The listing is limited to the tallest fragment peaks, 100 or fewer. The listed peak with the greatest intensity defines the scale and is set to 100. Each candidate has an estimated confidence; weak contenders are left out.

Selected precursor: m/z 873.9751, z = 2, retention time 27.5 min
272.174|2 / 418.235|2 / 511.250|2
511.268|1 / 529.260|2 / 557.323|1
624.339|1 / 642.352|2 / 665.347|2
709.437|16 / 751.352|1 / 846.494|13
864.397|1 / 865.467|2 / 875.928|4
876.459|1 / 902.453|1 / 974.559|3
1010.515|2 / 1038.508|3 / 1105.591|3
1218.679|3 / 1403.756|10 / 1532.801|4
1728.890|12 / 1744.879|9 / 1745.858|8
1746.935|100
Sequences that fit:
- TLEGQLMQHPGLGIPR: 99%
Modified residues: none
Monoisotopic mass: 1745.9247 Da
Precursor error: +6.3 ppm
Intensity explained: 80%
Bonds covered: 8 of 15
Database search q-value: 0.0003
Protein's organism: Mus musculus
Neutral mass: 1745.936 Da
Residues whose order the peaks leave open: T1-L2, G4-Q5, P10-I14, P15-R16
Identified fragments:
1746.935 p
709.437 y7
846.494 y8
1403.756 y13
1532.801 y14
974.559 y9
1038.508 b9
1218.679 y11
1105.591 y10
642.352 b6
511.250 b5-18
1010.515 a9
529.260 b5
272.174 y2
865.467 p-17(2+)
665.347 y12-17(2+)
624.339 b6-18

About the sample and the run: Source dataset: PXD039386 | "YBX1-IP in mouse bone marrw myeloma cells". The sample was obtained from Mus musculus. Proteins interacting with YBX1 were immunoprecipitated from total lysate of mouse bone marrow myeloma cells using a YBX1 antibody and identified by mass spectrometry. Conditions of this sample: material: bone marrow myeloma cells; treatment: immunoprecipitation with anti-YBX1 antibody; extract: YBX1 immunoprecipitate, in-gel trypsin digest. Peptides were generated by digestion with trypsin. Instrument: Q Exactive HF (fragmentation by CID).